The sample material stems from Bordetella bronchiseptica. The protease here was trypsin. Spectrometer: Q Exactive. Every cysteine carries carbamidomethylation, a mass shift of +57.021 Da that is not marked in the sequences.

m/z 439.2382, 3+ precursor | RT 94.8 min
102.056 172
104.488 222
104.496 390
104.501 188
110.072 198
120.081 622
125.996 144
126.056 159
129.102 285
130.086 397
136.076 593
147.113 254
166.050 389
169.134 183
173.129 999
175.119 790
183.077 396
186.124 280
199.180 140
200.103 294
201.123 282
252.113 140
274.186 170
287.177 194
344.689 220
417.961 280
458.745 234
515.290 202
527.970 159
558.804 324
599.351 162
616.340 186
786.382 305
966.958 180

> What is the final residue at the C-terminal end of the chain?
Residue: arginine (R).

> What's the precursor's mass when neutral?
1314.693 Da, i.e. (m/z − 1.00728) × 3.

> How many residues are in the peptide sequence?
Residue count: 11.

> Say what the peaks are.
{"175.12": "y1+", "287.18": "y4++", "344.69": "y5++", "458.75": "y7++", "515.29": "y8++", "558.80": "y9++", "200.10": "b2+", "786.38": "y6-NH3+", "183.08": "b2-NH3+", "102.06": "immonium E"}

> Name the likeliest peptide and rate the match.
* AQSIIDDELRR (0.99)

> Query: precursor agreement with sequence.
+2.7 ppm, based on a calculated m/z of 439.2370.

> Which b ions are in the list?
b2.

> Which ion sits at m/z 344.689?
The peak at m/z 344.689 is y5++: the last 5 residues (DELRR), charge 2+.